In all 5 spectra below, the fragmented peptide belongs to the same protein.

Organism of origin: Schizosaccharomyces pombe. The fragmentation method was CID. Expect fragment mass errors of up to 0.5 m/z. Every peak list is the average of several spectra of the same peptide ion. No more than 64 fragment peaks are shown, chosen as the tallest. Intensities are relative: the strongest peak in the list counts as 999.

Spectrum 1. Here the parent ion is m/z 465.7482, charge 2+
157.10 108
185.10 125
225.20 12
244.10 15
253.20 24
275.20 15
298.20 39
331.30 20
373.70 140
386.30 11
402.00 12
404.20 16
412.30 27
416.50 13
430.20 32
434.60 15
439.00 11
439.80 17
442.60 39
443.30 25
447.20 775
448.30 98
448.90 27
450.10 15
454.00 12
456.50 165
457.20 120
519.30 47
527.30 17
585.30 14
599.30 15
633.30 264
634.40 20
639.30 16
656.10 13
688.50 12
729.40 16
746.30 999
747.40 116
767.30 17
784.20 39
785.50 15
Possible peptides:
1. AILNDEQK [firm]
Matched peaks: 157.10 is a2; 185.10 is b2; 298.20 is b3; 373.70 is y6++; 412.30 is b4; 430.20 is y7++; 456.50 is prec-H2O++; 519.30 is y4; 633.30 is y5; 634.40 is y5 M+1; 746.30 is y6; 747.40 is y6 M+1

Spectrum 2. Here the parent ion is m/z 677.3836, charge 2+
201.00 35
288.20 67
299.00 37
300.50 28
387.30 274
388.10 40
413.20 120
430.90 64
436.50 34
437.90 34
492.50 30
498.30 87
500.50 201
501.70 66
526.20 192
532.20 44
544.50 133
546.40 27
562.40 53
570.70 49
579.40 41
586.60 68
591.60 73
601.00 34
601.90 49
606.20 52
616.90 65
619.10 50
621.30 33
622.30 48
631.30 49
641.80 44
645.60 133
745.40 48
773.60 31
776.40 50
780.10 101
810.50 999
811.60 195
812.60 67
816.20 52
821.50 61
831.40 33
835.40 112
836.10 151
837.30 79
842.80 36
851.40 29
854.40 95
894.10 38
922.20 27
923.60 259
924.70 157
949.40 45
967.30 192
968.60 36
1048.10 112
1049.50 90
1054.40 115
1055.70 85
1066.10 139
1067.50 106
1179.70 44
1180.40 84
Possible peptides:
1. EAVMIFYLVLR [firm]
Matched peaks: 201.00 is b2; 288.20 is y2; 387.30 is y3; 388.10 is y3 M+1; 413.20 is b4-H2O; 500.50 is y4; 526.20 is b5-H2O; 544.50 is b5; 810.50 is y6; 811.60 is y6 M+1; 854.40 is b7; 923.60 is y7; 924.70 is y7 M+1; 949.40 is b8-H2O; 967.30 is b8; 1054.40 is y8; 1179.70 is b10

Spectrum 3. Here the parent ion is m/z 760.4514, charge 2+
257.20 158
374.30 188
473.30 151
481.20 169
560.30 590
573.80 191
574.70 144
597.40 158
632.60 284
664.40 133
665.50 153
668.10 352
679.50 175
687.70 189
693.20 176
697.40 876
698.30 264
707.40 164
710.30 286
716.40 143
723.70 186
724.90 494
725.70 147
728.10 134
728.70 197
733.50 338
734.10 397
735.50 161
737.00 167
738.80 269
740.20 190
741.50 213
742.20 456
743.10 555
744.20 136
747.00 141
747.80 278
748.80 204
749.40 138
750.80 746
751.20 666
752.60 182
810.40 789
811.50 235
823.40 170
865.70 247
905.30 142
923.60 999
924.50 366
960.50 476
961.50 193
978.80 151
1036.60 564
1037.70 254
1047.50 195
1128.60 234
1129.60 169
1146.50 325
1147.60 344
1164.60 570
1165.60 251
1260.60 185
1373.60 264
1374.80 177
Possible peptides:
1. GQAVQIILHSVNLK [firm]
Matched peaks: 257.20 is b3; 374.30 is y3; 473.30 is y4; 560.30 is y5; 573.80 is b11++ or y10-H2O++; 597.40 is b6; 632.60 is y11++; 668.10 is y12++; 697.40 is y6; 698.30 is y6 M+1; 710.30 is b7; 751.20 is prec-H2O++; 810.40 is y7; 811.50 is y7 M+1; 823.40 is b8; 923.60 is y8; 924.50 is y8 M+1; 960.50 is b9; 961.50 is b9 M+1; 1036.60 is y9; 1037.70 is y9 M+1; 1047.50 is b10; 1128.60 is b11-H2O; 1146.50 is b11; 1147.60 is y10-NH3; 1164.60 is y10; 1165.60 is y10 M+1; 1260.60 is b12; 1373.60 is b13

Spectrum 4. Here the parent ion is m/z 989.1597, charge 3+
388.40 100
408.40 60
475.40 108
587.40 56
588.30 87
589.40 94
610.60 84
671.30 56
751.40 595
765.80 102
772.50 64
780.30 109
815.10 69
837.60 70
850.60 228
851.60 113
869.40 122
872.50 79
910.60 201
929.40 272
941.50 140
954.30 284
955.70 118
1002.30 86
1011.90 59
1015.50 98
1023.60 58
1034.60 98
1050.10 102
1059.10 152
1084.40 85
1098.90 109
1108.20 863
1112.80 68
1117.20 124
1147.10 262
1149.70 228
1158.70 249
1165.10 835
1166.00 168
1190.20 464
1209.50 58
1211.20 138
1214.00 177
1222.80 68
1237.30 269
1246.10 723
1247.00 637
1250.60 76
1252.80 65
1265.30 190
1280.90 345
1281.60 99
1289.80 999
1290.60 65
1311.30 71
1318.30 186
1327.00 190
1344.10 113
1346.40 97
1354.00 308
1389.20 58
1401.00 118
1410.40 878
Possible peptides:
1. ALEC(cam)LSDM(ox)TANALTHATDALVYLSQLK [firm]
Matched peaks: 388.40 is y3; 475.40 is y4; 587.40 is b5; 588.30 is y5; 751.40 is y6; 780.30 is y14++; 850.60 is y7; 851.60 is y7 M+1; 872.50 is y16++; 929.40 is y17++; 1002.30 is b19++; 1015.50 is y19++; 1034.60 is y9; 1108.20 is b21++; 1149.70 is y10; 1190.20 is y22++; 1237.30 is b23-H2O++; 1246.10 is b23++; 1250.60 is y11; 1280.90 is b24-H2O++; 1289.80 is b24++; 1327.00 is y24++; 1354.00 is b25++; 1410.40 is b26++

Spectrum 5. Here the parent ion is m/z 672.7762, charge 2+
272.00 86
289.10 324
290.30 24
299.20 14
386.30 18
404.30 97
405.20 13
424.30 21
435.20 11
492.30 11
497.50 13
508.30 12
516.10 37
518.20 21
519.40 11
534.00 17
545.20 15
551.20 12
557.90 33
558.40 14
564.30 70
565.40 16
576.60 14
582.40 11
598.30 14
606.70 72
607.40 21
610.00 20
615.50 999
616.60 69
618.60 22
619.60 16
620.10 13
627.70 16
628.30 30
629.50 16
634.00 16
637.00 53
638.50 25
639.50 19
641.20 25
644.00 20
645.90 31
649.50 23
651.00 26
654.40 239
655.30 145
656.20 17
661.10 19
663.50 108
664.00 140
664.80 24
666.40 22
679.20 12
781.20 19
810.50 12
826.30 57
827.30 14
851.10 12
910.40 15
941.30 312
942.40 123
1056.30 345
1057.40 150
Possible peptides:
1. DYREDFDDNR [firm]
Matched peaks: 272.00 is y2-NH3; 289.10 is y2; 404.30 is y3; 405.20 is y3 M+1; 564.30 is b4; 565.40 is b4 M+1; 615.50 is y9++; 664.00 is prec-H2O++; 826.30 is b6; 827.30 is b6 M+1; 941.30 is b7; 942.40 is b7 M+1; 1056.30 is b8; 1057.40 is b8 M+1

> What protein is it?
Squalene synthase (erg9, P36596).

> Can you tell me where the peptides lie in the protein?
EAVMIFYLVLR (62-72), DYREDFDDNR (223-232), ALECLSDMTANALTHATDALVYLSQLK (259-285), GQAVQIILHSVNLK (323-336), AILNDEQK (406-413).

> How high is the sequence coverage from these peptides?
The peptides include 70 of the 460 residues of the protein (15%).